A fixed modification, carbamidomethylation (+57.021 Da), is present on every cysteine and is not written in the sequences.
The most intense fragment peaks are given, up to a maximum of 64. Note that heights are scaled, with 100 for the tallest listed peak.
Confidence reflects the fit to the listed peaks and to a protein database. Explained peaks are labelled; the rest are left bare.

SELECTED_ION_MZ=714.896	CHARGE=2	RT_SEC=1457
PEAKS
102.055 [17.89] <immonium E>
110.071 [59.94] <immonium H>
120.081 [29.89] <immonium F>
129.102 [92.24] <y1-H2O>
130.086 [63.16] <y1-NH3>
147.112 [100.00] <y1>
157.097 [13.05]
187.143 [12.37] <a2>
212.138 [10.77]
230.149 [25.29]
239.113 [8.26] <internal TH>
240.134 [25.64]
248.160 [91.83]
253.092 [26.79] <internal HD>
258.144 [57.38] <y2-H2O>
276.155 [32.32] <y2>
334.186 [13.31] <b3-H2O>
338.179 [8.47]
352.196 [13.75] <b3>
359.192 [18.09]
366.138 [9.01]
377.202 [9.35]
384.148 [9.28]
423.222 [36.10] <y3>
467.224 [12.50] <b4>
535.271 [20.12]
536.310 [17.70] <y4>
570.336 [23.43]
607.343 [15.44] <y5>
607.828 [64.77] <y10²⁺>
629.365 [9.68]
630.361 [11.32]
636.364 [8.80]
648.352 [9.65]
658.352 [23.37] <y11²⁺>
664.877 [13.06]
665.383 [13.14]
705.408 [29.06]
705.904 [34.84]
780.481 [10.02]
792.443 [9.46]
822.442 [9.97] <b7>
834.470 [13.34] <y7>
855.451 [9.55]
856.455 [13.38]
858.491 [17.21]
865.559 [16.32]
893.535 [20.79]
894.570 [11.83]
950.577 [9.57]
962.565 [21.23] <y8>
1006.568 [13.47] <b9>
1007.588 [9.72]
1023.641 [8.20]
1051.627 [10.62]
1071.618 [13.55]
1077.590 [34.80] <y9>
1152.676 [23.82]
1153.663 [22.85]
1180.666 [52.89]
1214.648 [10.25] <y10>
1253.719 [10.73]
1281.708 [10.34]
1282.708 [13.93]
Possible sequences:
- LTHDKNIALFEK: 99%
Modified residues: none
Formula: C65H105N17O19
Calculated monoisotopic mass: 1427.7773 Da
Intensity explained: 54%
Bond coverage: 10 of 11
Protein: GLNA, glutamine synthase (GLNA, B7G6Q6)
Location: 567-578
Stretches of unproven order: N6-I7
Probably mixed in: VGTVGRPLIGTETK, charge 2, m/z 714.41; its peaks: b2 157.097, y2 248.160, y3 377.202, y5 535.271, b6 570.336, y6 648.352, y8 858.491, b10 950.577, b11 1051.627, y10 1071.618, b12 1180.666, b13 1281.708

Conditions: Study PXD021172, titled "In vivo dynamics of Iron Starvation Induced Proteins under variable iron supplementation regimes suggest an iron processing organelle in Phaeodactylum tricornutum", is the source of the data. Sample origin: Phaeodactylum tricornutum. The sample: material: cells. The proteins had been digested by trypsin. Measurements were performed with Q Exactive Plus as the instrument.